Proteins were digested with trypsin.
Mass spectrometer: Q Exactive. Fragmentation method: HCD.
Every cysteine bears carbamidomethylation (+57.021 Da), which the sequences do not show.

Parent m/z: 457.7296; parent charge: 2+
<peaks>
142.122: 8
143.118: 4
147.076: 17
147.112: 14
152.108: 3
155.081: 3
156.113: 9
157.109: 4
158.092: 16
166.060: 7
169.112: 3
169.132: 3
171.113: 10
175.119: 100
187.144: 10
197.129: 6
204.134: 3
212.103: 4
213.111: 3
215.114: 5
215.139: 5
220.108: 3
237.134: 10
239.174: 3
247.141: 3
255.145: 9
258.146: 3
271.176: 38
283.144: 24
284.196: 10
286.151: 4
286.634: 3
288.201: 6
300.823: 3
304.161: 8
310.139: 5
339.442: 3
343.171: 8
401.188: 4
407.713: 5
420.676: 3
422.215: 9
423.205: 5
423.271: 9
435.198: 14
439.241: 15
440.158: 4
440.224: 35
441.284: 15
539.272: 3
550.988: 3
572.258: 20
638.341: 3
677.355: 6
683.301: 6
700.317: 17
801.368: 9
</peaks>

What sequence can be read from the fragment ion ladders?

Precursor record: m/z 457.7296 | charge 2+ | neutral mass 913.445 Da.

Here is the y series, read from the C-terminus and starting from water plus a proton (19.018):
y1 175.119: +156.101 = R
y2 304.161: +129.042 = E
y3 435.198: +131.037 = M
y4 572.258: +137.060 = H
y5 700.317: +128.059 = Q
y6 801.368: +101.051 = T
End of the y ladder to MH+: 113.08 = L/I

The peptide that matches is LTQHMER, with a calculated mass of 913.444 Da. The masses do not tell L from I, so that choice is not read from the ladders.

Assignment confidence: 0.99
Peaks accounted for: 157.11 y1-H2O | 158.09 y1-NH3 | 175.12 y1 | 187.14 a2 | 197.13 b2-H2O | 215.14 b2 | 286.15 y2-H2O | 286.63 y4++ | 304.16 y2 | 401.19 y6++ | 435.20 y3 | 572.26 y4 | 700.32 y5 | 801.37 y6